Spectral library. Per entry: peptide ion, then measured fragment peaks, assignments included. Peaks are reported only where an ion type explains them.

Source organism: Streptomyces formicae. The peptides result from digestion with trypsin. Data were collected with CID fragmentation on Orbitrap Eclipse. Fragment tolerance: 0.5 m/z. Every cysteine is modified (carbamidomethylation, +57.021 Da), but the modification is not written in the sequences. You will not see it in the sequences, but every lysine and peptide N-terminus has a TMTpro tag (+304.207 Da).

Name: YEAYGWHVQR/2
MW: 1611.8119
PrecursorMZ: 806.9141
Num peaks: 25
402.19 86 y3
440.28 160 a1
468.25 415 b1
539.31 287 y4
597.34 612 b2
606.34 493 b7^2
655.79 216 b8^2
668.39 392 b3
719.92 409 b9^2
725.41 95 y5
782.46 577 y6
797.89 570 prec-H2O^2
831.38 335 b4
888.38 245 b5
945.43 459 y7
1016.46 920 y8
1017.45 130 y8 M+1
1046.48 133 a6
1074.48 407 b6
1145.50 999 y9
1146.55 129 y9 M+1
1211.54 350 b7
1310.55 245 b8
1438.68 597 b9
1439.68 109 b9 M+1
ID confidence: 99%

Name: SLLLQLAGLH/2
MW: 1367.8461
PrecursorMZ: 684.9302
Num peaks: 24
269.15 39 y2
326.20 116 y3
392.26 23 b1
397.17 122 y4
487.32 48 b2-H2O
505.26 29 b2
510.30 60 y5
618.41 169 b3
621.32 24 y6-NH3
638.38 26 y6
675.99 280 prec-H2O^2
731.49 119 b4
751.50 33 y7
859.63 255 b5
860.52 55 b5 M+1
972.64 229 b6
973.63 36 b6 M+1
1043.68 317 b7
1044.63 39 b7 M+1
1100.70 348 b8
1101.67 49 b8 M+1
1185.78 118 a9
1213.79 999 b9
1214.80 143 b9 M+1
ID confidence: 99%

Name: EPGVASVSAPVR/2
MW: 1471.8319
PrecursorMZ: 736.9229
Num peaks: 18
354.18 32 y3-NH3
371.22 21 y3
406.21 77 a1
434.22 542 b1
588.27 28 b3
659.39 25 a4
687.42 89 b4
715.38 24 y7
727.94 251 prec-H2O^2
758.46 33 b5
786.43 90 y8
944.54 44 b7
1031.54 33 b8
1039.60 999 y11
1040.63 174 y11 M+1
1084.59 50 b9-H2O
1102.58 77 b9
1298.69 33 b11
ID confidence: 99%

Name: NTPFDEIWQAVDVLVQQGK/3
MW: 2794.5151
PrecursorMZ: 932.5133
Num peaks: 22
451.30 613 y1
508.33 844 y2
509.34 227 y2 M+1
618.41 277 y3-H2O
636.37 380 y3
747.40 310 b4-NH3 or y4-NH3
754.32 821 b10^2
764.45 627 y4 or b4
803.89 747 b11^2
863.53 555 y5
864.49 250 y5 M+1
910.90 373 b13^2
967.47 999 b14^2
976.68 302 y6
1016.48 203 y15^2 or b15^2
1121.61 410 b7
1122.56 248 b7 M+1
1145.01 813 b17^2
1173.12 191 b18^2
1190.60 162 y8
1307.66 209 b8
1308.58 199 b8 M+1
ID confidence: 99%